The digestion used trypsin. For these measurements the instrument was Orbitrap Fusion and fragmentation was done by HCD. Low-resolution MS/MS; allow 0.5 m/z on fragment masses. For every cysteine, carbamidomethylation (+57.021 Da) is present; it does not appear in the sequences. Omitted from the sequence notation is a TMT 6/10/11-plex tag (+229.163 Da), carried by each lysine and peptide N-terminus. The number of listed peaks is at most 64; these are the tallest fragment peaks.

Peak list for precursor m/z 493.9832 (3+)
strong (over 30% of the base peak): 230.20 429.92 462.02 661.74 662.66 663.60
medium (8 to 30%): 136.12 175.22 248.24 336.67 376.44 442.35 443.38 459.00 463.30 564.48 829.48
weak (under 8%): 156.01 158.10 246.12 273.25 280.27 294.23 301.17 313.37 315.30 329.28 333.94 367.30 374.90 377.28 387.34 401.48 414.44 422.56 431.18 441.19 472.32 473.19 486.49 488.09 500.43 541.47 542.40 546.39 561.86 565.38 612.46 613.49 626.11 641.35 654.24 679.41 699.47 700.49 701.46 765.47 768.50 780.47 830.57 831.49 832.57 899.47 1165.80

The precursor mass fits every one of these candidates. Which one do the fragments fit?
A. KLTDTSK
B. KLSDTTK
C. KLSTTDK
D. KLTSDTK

The answer is A, KLTDTSK. Matched b and y fragment ions: 9 for A, 4 for B, 5 for C and 6 for D.

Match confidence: 98%
Annotated peaks: b4^2 (459.00), y1 (376.44), y3 (564.48), y2 (463.30), b2 (700.49), y5 (780.47), y1 iso1 (377.28), y3 iso1 (565.38), y3-H2O (546.39), y4 (679.41)